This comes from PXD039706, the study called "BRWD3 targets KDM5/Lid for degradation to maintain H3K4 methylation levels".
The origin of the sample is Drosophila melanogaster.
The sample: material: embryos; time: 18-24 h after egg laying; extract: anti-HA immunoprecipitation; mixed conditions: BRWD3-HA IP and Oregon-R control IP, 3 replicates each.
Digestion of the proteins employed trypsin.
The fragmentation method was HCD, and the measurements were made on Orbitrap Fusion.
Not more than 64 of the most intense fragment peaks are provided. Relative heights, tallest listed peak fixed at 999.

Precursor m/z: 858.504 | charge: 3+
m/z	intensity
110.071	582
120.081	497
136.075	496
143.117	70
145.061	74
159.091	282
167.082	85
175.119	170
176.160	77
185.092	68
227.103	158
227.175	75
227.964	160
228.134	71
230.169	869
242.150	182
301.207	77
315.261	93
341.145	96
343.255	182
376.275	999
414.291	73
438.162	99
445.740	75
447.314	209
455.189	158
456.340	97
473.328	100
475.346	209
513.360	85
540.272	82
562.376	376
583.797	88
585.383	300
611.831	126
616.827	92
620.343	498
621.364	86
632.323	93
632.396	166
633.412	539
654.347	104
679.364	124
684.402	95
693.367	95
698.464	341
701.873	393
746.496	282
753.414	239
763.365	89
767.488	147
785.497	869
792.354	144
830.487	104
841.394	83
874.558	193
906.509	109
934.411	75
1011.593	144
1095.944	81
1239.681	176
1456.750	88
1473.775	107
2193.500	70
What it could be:
1) (tmt)-ILELSPENNYALLQIASVK(tmt), 0.99
Modifications: a TMT 6/10/11-plex tag on the N-terminus and a TMT 6/10/11-plex tag on K19
Elemental formula: C112[13C]8H199N25[15N]2O34
Calculated mass: 2572.4882 Da
Explained intensity: 56%
Protein match: LP07472p (SKI3, Q6NNB2)
Taxon: Drosophila melanogaster
Order not fixed by the main ion series: P6-E7, Y10-A11
Assignments: 136.075 [immonium Y]; 167.082 [internal SP-H2O]; 185.092 [internal SP]; 227.103 [internal PE]; 227.175 [internal LL]; 230.169 [tag ion]; 242.150 [internal LQ]; 315.261 [a1]; 341.145 [internal PEN]; 343.255 [b1]; 376.275 [y1]; 455.189 [internal PENN]; 456.340 [b2]; 475.346 [y2]; 562.376 [y3]; 585.383 [b3]; 633.412 [y4]; 698.464 [b4]; 746.496 [y5]; 767.488 [b5-H2O]; 785.497 [b5]; 874.558 [y6]; 1011.593 [b7]; 1239.681 [b9]; 1456.750 [b11-NH3]; 1473.775 [b11]